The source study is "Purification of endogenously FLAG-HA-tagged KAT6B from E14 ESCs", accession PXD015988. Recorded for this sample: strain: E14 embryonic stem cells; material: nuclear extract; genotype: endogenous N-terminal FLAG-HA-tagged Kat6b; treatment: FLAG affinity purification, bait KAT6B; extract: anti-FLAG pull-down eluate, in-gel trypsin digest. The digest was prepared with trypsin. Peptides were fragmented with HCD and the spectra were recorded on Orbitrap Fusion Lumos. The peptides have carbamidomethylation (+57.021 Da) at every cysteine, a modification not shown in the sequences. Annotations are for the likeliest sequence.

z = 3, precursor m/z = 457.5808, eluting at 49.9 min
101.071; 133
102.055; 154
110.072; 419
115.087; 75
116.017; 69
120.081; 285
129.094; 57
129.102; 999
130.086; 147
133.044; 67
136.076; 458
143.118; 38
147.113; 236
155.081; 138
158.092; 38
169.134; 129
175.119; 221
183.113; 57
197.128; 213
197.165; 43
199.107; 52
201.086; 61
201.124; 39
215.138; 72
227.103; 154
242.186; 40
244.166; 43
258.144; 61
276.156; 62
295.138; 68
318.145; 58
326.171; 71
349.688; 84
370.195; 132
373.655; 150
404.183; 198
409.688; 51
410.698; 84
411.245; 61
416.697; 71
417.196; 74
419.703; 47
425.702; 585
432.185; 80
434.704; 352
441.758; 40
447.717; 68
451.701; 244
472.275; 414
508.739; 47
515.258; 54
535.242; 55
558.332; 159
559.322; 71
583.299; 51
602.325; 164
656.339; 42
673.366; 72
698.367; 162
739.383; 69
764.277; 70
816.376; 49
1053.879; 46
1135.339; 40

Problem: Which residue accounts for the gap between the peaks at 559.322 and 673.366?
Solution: The gap comes to 114.044. The residue that fits is asparagine (N), residue mass 114.043.

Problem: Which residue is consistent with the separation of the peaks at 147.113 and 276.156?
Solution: The step is 129.043; glutamate (E) has residue mass 129.043 and matches it.

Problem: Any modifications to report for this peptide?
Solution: No, none to report.

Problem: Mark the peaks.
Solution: 102.055 = Imm-E; 129.102 = y_1-H2O; 130.086 = y_1-NH3; 136.076 = Imm-Y; 147.113 = y_1; 242.186 = b_2; 258.144 = y_2-H2O; 276.156 = y_2; 318.145 = int(PGY); 326.171 = int(EPV); 349.688 = y_6 2+; 432.185 = int(PGYN); 472.275 = y_4; 559.322 = b_5; 656.339 = b_6-NH3; 673.366 = b_6; 698.367 = y_6

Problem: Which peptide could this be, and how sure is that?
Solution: KIPGYNPEPVEK [confident, 99%]

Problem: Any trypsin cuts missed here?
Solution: 1, on the C-terminal side of K1.

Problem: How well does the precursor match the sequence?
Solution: Error in ppm: -2.6 (calculated m/z 457.5820).